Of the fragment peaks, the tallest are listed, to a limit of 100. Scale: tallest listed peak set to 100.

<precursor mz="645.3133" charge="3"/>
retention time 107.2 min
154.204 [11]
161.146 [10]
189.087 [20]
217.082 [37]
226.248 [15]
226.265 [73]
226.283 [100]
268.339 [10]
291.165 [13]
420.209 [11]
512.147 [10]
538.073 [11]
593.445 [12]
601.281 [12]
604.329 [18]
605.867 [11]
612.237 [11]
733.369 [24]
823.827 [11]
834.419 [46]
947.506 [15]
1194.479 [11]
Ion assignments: a2 189.087, b2 217.082, y3 291.165, y4 420.209, b6 601.281, y6 604.329, y7 733.369, y8 834.419, y9 947.506
Peptide candidates:
- SELEAAQEELTEALESGK (confidence 90%)
Modified residues: none
Calculated monoisotopic mass: 1932.9164 Da
Error: +0.9 ppm
Bond coverage: 8 of 17
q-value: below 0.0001
Protein's organism: Chlamydomonas reinhardtii
Observed mass: 1932.918 Da
Order not shown by the fragments: S1-E2, L3-A6, Q7-E9, A13-L14, S16-K18

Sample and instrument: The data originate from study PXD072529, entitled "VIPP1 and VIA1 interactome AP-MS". Organisms in this study: Synechocystis sp. PCC 6803 and Chlamydomonas reinhardtii. Sample details: extract: co-immunoprecipitation eluate, in-gel trypsin digest. Digest: trypsin. The method of fragmentation was HCD.